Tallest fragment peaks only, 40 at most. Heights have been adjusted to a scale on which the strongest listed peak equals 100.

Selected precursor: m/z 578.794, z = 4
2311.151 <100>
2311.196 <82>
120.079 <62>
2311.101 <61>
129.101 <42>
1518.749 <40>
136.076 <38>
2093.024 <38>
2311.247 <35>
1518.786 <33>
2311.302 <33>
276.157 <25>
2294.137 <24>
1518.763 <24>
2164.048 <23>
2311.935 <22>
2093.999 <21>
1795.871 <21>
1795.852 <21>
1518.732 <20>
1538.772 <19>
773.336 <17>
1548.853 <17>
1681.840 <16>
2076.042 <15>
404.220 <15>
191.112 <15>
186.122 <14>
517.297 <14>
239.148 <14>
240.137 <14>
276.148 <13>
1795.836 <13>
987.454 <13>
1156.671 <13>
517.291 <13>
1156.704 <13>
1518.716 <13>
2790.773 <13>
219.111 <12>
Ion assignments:
120.079: F immonium
136.076: Y immonium
219.111: b2
276.157: y2
404.220: y3
517.297: y4
1518.749: b14
1538.772: y13
1681.840: b15
1795.852: b16
2076.042: y18-H2O
Potential peptides:
1) FAGKQLEDGRTLSDYNIQKE (0.90)
Modified residues: none; Calculated mass: 2311.1444 Da; Bond coverage: 7 of 19; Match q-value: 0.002; Stretches of unproven order: F1-A2, G3-E7, D8-D14, K19-E20

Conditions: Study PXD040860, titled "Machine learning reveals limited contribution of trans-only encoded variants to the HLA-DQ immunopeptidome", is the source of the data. Species sampled: Homo sapiens. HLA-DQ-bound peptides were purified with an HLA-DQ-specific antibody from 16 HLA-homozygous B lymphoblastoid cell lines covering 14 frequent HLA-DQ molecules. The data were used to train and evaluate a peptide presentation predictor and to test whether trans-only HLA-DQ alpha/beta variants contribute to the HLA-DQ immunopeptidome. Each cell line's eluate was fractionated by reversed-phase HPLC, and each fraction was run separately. Experimental condition: run type: fraction series; strain: IHW09084; material: HLA-homozygous B lymphoblastoid cells; medium: RPMI with 15% fetal bovine serum and sodium pyruvate; extract: HLA-DQ-bound peptides (SPVL3 antibody affinity eluate); fraction: RP-HPLC fraction 19. The experiment did not involve protease digestion of the sample. Acquisition was done on TripleTOF 5600.